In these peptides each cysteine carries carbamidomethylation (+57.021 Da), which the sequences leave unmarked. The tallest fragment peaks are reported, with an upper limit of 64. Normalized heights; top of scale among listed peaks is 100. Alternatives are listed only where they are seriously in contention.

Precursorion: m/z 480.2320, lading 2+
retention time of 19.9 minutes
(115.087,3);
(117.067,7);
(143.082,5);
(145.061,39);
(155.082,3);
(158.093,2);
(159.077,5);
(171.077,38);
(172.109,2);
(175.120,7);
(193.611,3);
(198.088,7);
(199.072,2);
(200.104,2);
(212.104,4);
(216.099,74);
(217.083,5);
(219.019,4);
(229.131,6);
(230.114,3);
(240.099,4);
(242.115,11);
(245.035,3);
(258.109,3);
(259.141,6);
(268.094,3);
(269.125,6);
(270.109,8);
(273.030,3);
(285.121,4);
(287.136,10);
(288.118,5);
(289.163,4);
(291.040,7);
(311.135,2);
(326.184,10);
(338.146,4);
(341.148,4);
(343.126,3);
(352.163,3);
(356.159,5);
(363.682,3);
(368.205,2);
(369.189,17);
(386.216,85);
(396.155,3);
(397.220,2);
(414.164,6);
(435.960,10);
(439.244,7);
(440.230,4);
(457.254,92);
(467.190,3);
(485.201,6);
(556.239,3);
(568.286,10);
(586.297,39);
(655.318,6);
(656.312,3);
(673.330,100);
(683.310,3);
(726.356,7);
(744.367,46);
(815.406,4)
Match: SGAASEAPGGR
Posterior probability: 0.99
Molecular formula: C37H62N14O16
Monoisotopic mass: 958.4468 Da
Mass error: +2.7 ppm
Share of listed intensity explained: 82%
Bond coverage: 8 of 10
Species: Homo sapiens
Observed mass: 958.449 Da
Residues whose order the peaks leave open: S1-G2
Labelled peaks: 115.087 = int(AA-CO), 117.067 = a(2), 143.082 = int(AA), 145.061 = b(2), 155.082 = int(PG), 158.093 = y(1)-NH3, 159.077 = int(AS), 175.120 = y(1), 198.088 = b(3)-H2O, 199.072 = int(SE-H2O), 200.104 = int(GAA), 212.104 = int(PGG), 216.099 = b(3), 217.083 = int(SE), 229.131 = y(5)^2+, 230.114 = int(AAS), 259.141 = a(4), 269.125 = b(4)-H2O, 270.109 = int(ASE-H2O), 287.136 = b(4), 288.118 = int(ASE), 289.163 = y(3), 356.159 = b(5)-H2O, 363.682 = y(8)-H2O^2+, 368.205 = y(4)-H2O, 369.189 = y(4)-NH3, 386.216 = y(4), 440.230 = y(5)-NH3, 457.254 = y(5), 485.201 = b(6)-H2O, 556.239 = b(7)-H2O, 568.286 = y(6)-H2O, 586.297 = y(6), 655.318 = y(7)-H2O, 673.330 = y(7), 726.356 = y(8)-H2O, 744.367 = y(8), 815.406 = y(9)

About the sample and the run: The origin of the sample is Homo sapiens. The experiment used HCD for fragmentation.